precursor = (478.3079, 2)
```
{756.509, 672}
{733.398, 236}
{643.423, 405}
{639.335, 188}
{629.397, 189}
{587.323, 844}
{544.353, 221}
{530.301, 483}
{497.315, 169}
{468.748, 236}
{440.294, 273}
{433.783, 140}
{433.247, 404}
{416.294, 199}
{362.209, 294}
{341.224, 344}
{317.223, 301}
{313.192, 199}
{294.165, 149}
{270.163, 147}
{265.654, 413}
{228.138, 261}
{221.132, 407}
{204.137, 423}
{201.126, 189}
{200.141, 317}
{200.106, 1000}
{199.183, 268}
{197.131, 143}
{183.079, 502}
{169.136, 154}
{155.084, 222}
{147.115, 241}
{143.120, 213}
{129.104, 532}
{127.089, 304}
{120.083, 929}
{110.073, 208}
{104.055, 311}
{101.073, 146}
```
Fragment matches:
ion	m/z
y1 +K	147.12
y2 +G	204.14
y3 +I	317.22
y4 +V	416.29
y5 +Q	544.35
y6 +V	643.42
y7 +L	756.51
b2 +AQ	200.11
b3 +L	313.19
y1-H2O	129.10
b2-NH3	183.08
int QLV	341.22
int LVQV	440.29
imm Q	101.07
Proposed peptide: AQLVQVIGK (0.99)
PTMs: none
Formula: C43H78N12O12
Calculated monoisotopic mass: 954.5862 Da
Error: +15.7 ppm
Share of listed intensity explained: 41%
Taxon: Brochothrix thermosphacta
Order not shown by the fragments: A1-Q2
Probably co-isolated: AKDITFGIGPAGTGK (3+, m/z 478.27): b2 200.14, y4 362.21, y5 433.25, y6 530.30, y7 587.32, b7 733.40

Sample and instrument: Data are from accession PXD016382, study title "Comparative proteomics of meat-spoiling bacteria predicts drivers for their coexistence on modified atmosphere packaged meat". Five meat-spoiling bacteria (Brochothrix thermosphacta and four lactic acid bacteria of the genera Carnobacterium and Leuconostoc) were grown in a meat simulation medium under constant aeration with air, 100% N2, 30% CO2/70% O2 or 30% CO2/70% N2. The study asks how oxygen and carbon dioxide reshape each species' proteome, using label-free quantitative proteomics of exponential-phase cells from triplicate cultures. Sample conditions: material: bacterial cells; medium: meat simulation medium; time: exponential growth phase. The protease here was trypsin. The peptide ions were fragmented by HCD; the mass spectrometer was Q Exactive HF-X.